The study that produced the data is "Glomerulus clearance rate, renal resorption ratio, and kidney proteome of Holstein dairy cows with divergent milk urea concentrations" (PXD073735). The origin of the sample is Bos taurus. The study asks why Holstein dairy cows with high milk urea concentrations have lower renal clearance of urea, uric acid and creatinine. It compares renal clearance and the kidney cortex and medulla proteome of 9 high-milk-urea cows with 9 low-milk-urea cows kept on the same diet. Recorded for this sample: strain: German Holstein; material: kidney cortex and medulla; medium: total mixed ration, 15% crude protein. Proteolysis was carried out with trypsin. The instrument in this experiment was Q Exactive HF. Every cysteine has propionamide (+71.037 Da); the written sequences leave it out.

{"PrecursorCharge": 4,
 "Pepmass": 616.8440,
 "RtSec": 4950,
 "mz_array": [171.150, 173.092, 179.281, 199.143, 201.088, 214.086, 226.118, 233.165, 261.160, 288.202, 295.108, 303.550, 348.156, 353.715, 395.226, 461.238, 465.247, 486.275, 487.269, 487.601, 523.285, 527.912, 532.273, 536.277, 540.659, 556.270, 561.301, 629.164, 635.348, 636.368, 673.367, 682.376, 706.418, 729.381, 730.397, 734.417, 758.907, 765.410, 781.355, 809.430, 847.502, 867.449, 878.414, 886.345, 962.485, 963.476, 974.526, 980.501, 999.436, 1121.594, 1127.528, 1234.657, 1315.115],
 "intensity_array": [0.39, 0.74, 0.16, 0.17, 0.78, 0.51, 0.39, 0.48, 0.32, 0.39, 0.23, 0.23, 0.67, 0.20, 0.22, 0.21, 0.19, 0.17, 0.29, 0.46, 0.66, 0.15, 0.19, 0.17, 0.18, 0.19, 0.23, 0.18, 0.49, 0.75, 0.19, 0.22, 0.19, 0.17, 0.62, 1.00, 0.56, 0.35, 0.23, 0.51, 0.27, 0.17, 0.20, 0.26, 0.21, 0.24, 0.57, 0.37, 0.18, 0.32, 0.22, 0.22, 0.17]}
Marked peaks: 288.202 -> y2 +LR, 532.273 -> y4 +DE, 974.526 -> y8, 1121.594 -> y9 +F, 561.301 -> y9²⁺, 730.397 -> y12²⁺ +PQL, 487.269 -> y12³⁺, 758.907 -> y13²⁺ +G, 809.430 -> y14²⁺ +T, 199.143 -> b2 +VV, 465.247 -> b4 +EH, 635.348 -> b6 +LG, 734.417 -> b7 +V, 847.502 -> b8 +L, 171.150 -> a2, 706.418 -> a7, 487.601 -> y12³⁺ M+1
Best hit: VVEHLGVLTGPQLFSLNKDELR - near certain
Modified residues: none
Chemical formula: C111H182N30O33
Cleavages seen: 11 of 21
Taxon: Bos taurus
Observed mass: 2463.347 Da
Stretches of unproven order: E3-H4, L5-G6, P11-L13, S15-K18, D19-E20, L21-R22
Probable second peptide in the scan: AEFLIFM[Oxidation]NTELGAFTK, charge 3, m/z 616.65; its peaks: 201.088 -> b2, 348.156 -> b3, 395.226 -> y3, 461.238 -> b4, 523.285 -> y5, 636.368 -> y6, 765.410 -> y7, 980.501 -> y9